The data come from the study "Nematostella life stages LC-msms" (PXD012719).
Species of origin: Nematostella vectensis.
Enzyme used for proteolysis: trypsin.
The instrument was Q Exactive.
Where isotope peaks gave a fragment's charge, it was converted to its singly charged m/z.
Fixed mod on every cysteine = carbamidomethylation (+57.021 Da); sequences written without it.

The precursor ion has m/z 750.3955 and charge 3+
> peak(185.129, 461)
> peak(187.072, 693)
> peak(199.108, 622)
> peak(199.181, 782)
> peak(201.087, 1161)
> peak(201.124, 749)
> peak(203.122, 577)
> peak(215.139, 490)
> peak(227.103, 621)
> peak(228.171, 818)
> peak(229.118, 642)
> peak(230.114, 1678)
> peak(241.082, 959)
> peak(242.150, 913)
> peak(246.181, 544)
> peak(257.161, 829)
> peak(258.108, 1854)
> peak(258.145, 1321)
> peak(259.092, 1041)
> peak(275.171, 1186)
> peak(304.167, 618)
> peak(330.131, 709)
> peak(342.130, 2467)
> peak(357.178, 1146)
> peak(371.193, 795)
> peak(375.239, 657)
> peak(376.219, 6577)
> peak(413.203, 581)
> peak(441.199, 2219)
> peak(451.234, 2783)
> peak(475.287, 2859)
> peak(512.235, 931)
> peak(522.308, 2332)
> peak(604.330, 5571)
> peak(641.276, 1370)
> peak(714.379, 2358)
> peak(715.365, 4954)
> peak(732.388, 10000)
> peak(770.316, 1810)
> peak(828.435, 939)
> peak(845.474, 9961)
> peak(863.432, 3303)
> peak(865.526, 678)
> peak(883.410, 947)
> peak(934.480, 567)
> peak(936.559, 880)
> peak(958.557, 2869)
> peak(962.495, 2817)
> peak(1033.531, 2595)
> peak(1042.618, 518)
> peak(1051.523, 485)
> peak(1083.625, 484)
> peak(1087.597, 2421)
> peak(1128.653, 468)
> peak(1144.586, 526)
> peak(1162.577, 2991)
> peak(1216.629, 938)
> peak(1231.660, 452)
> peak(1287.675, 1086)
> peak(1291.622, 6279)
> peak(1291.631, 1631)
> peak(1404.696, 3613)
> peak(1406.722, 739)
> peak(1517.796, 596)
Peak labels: y2 +QK = 275.17, y3 +T = 376.22, y4 +V = 475.29, y5 +E = 604.33, y6 +Q = 732.39, y7 +I = 845.47, y8 +L = 958.56, y9 +E = 1087.60, y10 +E = 1216.63, y11 +A = 1287.68, b2 +VK = 228.17, b3 +F = 375.24, b4 +F = 522.31, b7 +PED = 863.43, b8 +V = 962.50, b9 +A = 1033.53, b10 +E = 1162.58, b11 +E = 1291.62, b12 +L = 1404.70, b13 +I = 1517.80, y2-H2O = 257.16, y2-NH3 = 258.15, y6-H2O = 714.38, y6-NH3 = 715.37, internal PE-CO = 199.11, internal AE = 201.09, internal VT = 201.12, internal PE = 227.10, internal EV = 229.12, internal TQ = 230.11, internal EE-H2O = 241.08, internal IQ = 242.15, internal QE = 258.11, internal EE = 259.09, internal AEE = 330.13, internal PED = 342.13, internal QEV = 357.18, internal IQE = 371.19, internal PEDV = 441.20, internal PEDVA = 512.24, internal PEDVAE = 641.28
Peptide: VKFFPEDVAEELIQEVTQK
Chance of being right: 99%
Modifications: none
Chemical formula: C103H161N23O33
Monoisotopic mass: 2248.1627 Da
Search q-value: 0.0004
Neutral mass: 2248.165 Da
Order not shown by the fragments: V1-K2, P5-D7, Q18-K19